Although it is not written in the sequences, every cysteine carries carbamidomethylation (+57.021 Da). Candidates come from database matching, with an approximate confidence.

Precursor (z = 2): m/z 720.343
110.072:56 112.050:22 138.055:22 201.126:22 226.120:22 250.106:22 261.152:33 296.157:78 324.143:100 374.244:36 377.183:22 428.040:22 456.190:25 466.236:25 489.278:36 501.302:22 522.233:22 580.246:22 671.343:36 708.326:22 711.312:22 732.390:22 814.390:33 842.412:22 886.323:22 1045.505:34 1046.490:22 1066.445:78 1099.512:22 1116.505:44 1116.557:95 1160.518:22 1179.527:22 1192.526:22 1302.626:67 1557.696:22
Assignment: HWAANQGWDLNK
Assignment confidence: 99%
Competing matches: -
Mods: none | Intensity explained: 47% | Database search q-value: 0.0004 | Protein match: D-galactose/methyl-galactoside binding periplasmic protein MglB (mglB, P0AEE5) | Position in protein: 149-160 | Species: Escherichia coli | Observed mass: 1438.671 Da
Fragment assignments:
110.072 56 Imm-H
112.050 22 ?
138.055 22 ?
201.126 22 ?
226.120 22 ?
250.106 22 ?
261.152 33 y2
296.157 78 ?
324.143 100 b2
374.244 36 y3
377.183 22 ?
428.040 22 ?
456.190 25 ?
466.236 25 ?
489.278 36 ?
501.302 22 ?
522.233 22 ?
580.246 22 ?
671.343 36 ?
708.326 22 b6
711.312 22 ?
732.390 22 ?
814.390 33 ?
842.412 22 y7-H2O
886.323 22 ?
1045.505 34 y9
1046.490 22 ?
1066.445 78 b9
1099.512 22 y10-NH3
1116.505 44 ?
1116.557 95 y10
1160.518 22 ?
1179.527 22 b10
1192.526 22 ?
1302.626 67 y11
1557.696 22 ?

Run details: The biological material was derived from Escherichia coli. Experimental condition: extract: phosphopeptide enrichment. The peptides come from proteins digested with trypsin. Instrument for these spectra: TripleTOF 5600.